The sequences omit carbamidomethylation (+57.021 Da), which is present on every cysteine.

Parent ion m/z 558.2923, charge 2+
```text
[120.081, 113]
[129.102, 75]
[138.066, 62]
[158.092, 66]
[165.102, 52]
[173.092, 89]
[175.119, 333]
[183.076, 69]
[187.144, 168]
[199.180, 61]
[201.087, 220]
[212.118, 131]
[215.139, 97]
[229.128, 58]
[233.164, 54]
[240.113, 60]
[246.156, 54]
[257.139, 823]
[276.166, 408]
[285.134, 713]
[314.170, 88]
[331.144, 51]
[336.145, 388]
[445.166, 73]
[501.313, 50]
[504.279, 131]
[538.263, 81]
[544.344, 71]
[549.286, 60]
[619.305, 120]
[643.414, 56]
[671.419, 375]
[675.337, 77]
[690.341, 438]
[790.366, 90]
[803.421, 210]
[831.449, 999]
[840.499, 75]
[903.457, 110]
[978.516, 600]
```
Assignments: 175.119 y1 +R | 246.156 y2 +A | 501.313 y5 +AAL | 671.419 y7 +LG | 831.449 y8 +C | 978.516 y9 +F | 285.134 b2 +HF | 445.166 b3 +C | 158.092 y1-NH3 | 229.128 y2-NH3 | 257.139 a2 | 549.286 prec-H2O^2+ | 331.144 CLG internal | 120.081 F immonium
Possible sequences:
1. HFCLGAALAR (99%)
Elemental formula: C49H78N16O12S
Error: -0.5 ppm
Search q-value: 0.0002
From protein: Putative cytochrome P450 140 (cyp140, P9WPL9)
Location: 379-388
Organism: Mycobacterium tuberculosis
Stretches of unproven order: L4-G5, A6-L8

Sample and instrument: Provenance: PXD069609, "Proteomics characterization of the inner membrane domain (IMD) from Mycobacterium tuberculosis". The sample was sourced from Mycobacterium tuberculosis TBR27. Membrane fractions pelleted, SDS-PAGE short run, in-gel trypsin digestion; nanoLC on C18 column, 150 min gradient, Q Exactive DDA, HCD. Recorded for this sample: material: inner membrane domain fraction; medium: Middlebrook 7H9 with OADC. The digesting enzyme was trypsin. The experiment used Q Exactive as its mass spectrometer.